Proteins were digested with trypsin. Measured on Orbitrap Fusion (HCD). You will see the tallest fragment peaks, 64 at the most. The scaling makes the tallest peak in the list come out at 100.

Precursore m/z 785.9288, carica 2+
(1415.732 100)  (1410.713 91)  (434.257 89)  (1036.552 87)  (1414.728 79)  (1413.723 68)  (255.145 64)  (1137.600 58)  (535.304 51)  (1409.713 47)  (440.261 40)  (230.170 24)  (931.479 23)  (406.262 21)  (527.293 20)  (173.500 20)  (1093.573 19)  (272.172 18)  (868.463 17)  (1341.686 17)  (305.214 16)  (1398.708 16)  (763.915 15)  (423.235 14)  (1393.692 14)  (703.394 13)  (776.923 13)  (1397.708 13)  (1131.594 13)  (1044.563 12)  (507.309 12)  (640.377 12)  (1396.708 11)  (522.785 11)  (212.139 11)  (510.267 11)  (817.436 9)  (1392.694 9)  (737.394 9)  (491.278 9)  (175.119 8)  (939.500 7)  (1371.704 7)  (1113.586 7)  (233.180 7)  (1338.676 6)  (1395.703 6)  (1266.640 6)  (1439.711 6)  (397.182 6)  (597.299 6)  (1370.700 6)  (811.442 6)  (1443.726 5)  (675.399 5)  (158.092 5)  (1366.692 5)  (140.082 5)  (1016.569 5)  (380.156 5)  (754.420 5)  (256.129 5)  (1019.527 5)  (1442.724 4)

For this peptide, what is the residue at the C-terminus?
R, that is, arginine.

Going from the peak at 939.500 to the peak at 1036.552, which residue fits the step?
The separation is 97.052, consistent with proline (P) at residue mass 97.053.

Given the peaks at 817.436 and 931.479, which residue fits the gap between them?
Gap of 114.043 observed, consistent with residue mass 114.043 for asparagine (N).

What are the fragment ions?
175.119 -> y1 +R, 272.172 -> y2 +P, 440.261 -> y4 +PA, 527.293 -> y5 +S, 640.377 -> y6 +L, 754.420 -> y7 +N, 811.442 -> y8 +G, 868.463 -> y9 +G, 939.500 -> y10 +A, 1036.552 -> y11 +P, 1137.600 -> y12 +T, 434.257 -> b1 +(+304.21)-E, 535.304 -> b2 +T, 703.394 -> b4 +PA, 817.436 -> b6 +GG, 931.479 -> b7 +N, 1044.563 -> b8 +L, 1131.594 -> b9 +S, 158.092 -> y1-NH3, 255.145 -> y2-NH3, 423.235 -> y4-NH3, 510.267 -> y5-NH3, 737.394 -> y7-NH3, 1019.527 -> y11-NH3, 1113.586 -> b9-H2O, 406.262 -> a1, 507.309 -> a2, 675.399 -> a4, 1016.569 -> a8, 776.923 -> precursor-H2O(2+), 256.129 -> int. SPA, 397.182 -> int. PAGGN, 305.214 -> tag ion

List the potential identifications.
(+304.21)-ETPAGGNLSPAPR
Certainty: 0.99

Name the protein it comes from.
Protein PRRC2A (Prrc2a, Q6MG48), residues 999 to 1011; it is shared, with other genes numbering 1.